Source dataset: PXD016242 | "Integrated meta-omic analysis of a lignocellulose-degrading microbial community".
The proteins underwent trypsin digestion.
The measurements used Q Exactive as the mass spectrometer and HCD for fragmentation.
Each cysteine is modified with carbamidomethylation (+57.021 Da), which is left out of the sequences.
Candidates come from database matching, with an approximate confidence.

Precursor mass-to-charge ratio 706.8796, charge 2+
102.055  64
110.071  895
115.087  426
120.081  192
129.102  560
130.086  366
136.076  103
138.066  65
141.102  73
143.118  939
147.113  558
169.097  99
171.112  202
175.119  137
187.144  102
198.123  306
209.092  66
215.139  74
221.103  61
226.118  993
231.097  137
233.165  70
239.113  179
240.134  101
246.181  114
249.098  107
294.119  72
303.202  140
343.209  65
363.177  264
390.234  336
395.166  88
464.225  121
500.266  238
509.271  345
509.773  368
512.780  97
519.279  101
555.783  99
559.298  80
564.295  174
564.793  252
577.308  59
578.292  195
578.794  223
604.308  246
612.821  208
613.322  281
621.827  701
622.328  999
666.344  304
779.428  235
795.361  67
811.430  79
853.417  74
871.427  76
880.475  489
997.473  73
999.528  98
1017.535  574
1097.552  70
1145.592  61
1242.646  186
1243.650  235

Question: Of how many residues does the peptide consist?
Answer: 13 amino acid residues.

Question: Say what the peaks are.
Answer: 102.055 -> imm E; 110.071 -> imm H; 120.081 -> imm F; 129.102 -> y1-H2O; 130.086 -> y1-NH3; 143.118 -> a2; 147.113 -> y1; 171.112 -> b2; 187.144 -> internal TI-CO; 198.123 -> internal PQ-CO; 215.139 -> internal TI; 221.103 -> internal HT-H2O; 226.118 -> internal PQ; 239.113 -> internal HT; 246.181 -> y2; 303.202 -> y3; 363.177 -> internal PQH; 390.234 -> y4; 464.225 -> internal PQHT; 500.266 -> y9-H2O^2; 509.271 -> y9^2; 509.773 -> y9^2 isotope; 519.279 -> y5; 555.783 -> b10^2; 564.295 -> y10-H2O^2; 564.793 -> y10-NH3^2; 577.308 -> internal PQHTI; 612.821 -> y11-H2O^2; 613.322 -> y11-H2O^2 isotope; 621.827 -> y11^2; 622.328 -> y11^2 isotope; 666.344 -> y6; 779.428 -> y7; 880.475 -> y8; 999.528 -> y9-H2O; 1017.535 -> y9; 1145.592 -> y10; 1242.646 -> y11; 1243.650 -> y11 isotope

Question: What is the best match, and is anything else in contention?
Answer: AVPQHTIFESGVK - very strong, 99%

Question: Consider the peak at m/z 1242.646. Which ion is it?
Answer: The signal at m/z 1242.646 corresponds to y11, namely the last 11 residues (PQHTIFESGVK), charge 1+.

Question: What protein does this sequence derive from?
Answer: Tryptophan synthase beta chain 2 (trpB2, O27520, Methanothermobacter thermautotrophicus), residues 358 to 370.

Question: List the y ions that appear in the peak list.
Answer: y1, y2, y3, y4, y5, y6, y7, y8, y9, y10 and y11.

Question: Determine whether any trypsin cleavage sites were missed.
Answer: Count: 0.